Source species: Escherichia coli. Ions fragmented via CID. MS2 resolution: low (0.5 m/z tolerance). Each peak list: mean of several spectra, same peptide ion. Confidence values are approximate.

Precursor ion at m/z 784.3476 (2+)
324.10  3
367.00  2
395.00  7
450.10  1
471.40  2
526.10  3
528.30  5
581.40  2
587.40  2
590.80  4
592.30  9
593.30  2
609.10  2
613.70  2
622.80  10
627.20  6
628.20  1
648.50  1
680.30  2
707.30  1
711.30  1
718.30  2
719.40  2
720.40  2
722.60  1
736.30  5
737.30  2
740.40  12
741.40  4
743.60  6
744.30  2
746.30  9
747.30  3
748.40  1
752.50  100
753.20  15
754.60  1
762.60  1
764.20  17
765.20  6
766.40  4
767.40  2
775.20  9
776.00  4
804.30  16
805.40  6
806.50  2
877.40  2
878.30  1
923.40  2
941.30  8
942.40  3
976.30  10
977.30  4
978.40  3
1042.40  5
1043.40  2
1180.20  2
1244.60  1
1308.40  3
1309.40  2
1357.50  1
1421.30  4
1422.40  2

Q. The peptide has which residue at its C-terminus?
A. K = lysine.

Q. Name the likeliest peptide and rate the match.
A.
1. Q(-17.03)PDAMTHPDGM(+15.99)QIK: 0.99

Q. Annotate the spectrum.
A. b3 324.10 | b4 395.00 | b5 526.10 | y5 592.30 | y5 iso1 593.30 | b6-H2O 609.10 | y11++ 622.80 | b6 627.20 | b6 iso1 628.20 | y12++ 680.30 | y6 707.30 | a7 736.30 | b7-H2O 746.30 | b7 764.20 | b7 iso1 765.20 | p-H2O++ 775.20 | y7 804.30 | y7 iso1 805.40 | y8 941.30 | y8 iso1 942.40 | b9 976.30 | b9 iso1 977.30 | y9 1042.40 | y9 iso1 1043.40 | b12 1308.40 | b12 iso1 1309.40